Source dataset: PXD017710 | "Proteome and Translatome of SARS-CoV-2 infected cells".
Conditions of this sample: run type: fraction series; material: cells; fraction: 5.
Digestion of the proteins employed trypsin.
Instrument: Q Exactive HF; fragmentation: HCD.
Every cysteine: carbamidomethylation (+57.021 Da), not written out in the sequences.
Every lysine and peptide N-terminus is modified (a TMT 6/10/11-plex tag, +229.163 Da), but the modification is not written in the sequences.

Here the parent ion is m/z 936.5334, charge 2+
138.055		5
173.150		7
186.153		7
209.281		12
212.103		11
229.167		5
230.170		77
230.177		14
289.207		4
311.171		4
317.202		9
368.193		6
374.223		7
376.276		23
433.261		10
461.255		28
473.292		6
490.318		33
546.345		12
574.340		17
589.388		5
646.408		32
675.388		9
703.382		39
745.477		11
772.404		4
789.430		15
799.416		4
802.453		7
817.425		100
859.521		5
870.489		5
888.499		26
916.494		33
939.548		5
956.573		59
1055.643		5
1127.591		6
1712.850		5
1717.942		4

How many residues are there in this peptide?
A total of 14 residues.

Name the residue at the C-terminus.
K = lysine.

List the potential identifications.
SGSLENVPNVGVNK
Confidence: high, 99%

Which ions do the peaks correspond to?
internal PN 212.103 | tag ion 230.170 | a1 289.207 | internal NVP 311.171 | b1 317.202 | internal PNVG 368.193 | b2 374.223 | y1 376.276 | a3 433.261 | b3 461.255 | y2-NH3 473.292 | y2 490.318 | a4 546.345 | b4 574.340 | y3 589.388 | y4 646.408 | a5 675.388 | b5 703.382 | y5 745.477 | a6 789.430 | b6-H2O 799.416 | b6 817.425 | y6 859.521 | a7 888.499 | b7 916.494 | y7-NH3 939.548 | y7 956.573 | y8 1055.643 | b9 1127.591

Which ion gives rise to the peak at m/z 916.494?
m/z 916.494 represents b7, namely the first 7 residues (SGSLENV), charge 1+.

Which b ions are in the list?
b1, b2, b3, b4, b5, b6, b7 and b9.